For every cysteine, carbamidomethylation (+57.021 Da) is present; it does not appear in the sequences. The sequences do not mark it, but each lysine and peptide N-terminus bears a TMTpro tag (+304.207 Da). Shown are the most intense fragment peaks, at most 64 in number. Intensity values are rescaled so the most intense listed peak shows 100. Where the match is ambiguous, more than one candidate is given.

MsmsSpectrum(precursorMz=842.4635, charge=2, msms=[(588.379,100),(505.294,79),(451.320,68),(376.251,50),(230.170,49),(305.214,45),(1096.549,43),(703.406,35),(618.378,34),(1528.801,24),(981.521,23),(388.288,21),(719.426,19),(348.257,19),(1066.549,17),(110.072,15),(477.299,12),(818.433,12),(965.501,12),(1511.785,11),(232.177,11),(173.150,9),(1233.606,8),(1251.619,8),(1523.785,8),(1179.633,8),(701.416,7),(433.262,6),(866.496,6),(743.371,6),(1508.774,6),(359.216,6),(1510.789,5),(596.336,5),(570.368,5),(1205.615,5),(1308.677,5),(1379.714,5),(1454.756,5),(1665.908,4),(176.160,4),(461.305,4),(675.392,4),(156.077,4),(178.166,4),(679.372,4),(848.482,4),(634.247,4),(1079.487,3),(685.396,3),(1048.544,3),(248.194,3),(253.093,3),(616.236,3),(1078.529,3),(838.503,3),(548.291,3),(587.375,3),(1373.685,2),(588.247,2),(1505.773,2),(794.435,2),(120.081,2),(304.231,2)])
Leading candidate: AEITFDDHK (confident)
Chemical formula: C63[13C]14H120N14[15N]4O23
Monoisotopic mass: 1682.9125 Da
Share of listed intensity explained: 73%
Cleavages seen: 8 of 8
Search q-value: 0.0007
From protein: Filamin-B (FLNB, O75369)
Location: 2236-2244
Residues whose order the peaks leave open: none
Peak labels:
  110.072 imm H
  120.081 imm F
  253.093 internal-DH
  305.214 whole tag
  348.257 a1
  376.251 b1
  451.320 y1
  477.299 a2
  505.294 b2
  570.368 y2-H2O
  588.379 y2
  618.378 b3
  685.396 y3-H2O
  701.416 b4-H2O
  703.406 y3
  719.426 b4
  818.433 y4
  838.503 a5
  848.482 b5-H2O
  866.496 b5
  965.501 y5
  981.521 b6
  1048.544 y6-H2O
  1066.549 y6
  1078.529 b7-H2O
  1096.549 b7
  1179.633 y7
  1205.615 a8
  1233.606 b8
  1308.677 y8

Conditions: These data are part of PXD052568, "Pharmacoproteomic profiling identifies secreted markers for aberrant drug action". The material is from Homo sapiens. Secretome or cell samples prepared by SP3 with trypsin/LysC digestion, TMT or TMTpro labelling, and high-pH reversed-phase fractionation. Nano-LC C18 (50 cm) separation, data-dependent HCD on Q Exactive or Orbitrap Fusion Lumos. Recorded for this sample: strain: HepaRG. Digestion was done with trypsin.